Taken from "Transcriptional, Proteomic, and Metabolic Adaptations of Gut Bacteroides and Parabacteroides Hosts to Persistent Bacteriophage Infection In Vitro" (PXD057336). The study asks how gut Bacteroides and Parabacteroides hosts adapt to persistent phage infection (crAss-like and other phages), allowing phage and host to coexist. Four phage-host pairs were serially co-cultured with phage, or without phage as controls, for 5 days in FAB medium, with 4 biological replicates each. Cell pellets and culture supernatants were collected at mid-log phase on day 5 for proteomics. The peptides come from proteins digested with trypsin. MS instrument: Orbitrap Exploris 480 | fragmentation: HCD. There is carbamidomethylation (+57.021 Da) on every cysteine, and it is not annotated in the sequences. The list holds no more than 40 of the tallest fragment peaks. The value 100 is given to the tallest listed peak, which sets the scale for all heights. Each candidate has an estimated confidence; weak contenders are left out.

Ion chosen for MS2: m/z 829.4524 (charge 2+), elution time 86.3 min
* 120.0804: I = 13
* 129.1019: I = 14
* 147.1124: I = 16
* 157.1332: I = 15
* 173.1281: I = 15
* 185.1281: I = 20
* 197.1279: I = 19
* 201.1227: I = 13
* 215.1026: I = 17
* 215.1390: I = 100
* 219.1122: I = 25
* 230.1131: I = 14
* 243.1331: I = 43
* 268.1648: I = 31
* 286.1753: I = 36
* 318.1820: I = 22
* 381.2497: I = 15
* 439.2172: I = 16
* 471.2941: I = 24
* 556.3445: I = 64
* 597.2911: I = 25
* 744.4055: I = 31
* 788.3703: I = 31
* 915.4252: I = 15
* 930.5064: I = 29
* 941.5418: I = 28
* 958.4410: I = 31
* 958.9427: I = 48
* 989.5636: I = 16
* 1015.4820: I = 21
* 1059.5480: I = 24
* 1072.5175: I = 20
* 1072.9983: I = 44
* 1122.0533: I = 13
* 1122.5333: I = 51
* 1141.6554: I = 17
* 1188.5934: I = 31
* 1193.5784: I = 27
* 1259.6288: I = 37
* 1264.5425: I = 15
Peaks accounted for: 556.34 y6, 1259.63 y13, 286.18 b3, 744.41 y8, 1188.59 y12, 268.16 b3-H2O, 930.51 y10, 1059.55 y11, 185.13 b2, 147.11 y1, 381.25 b4-H2O, 157.13 a2, 129.10 y1-H2O, 201.12 y2-NH3
Assignment: AITIAEEVSGMPGLAAK
P(correct): 90%
Mods: none
Molecular formula: C72H124N18O24S
Calculated monoisotopic mass: 1656.8757 Da
Share of listed intensity explained: 35%
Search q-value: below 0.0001
Precursor neutral mass: 1656.890 Da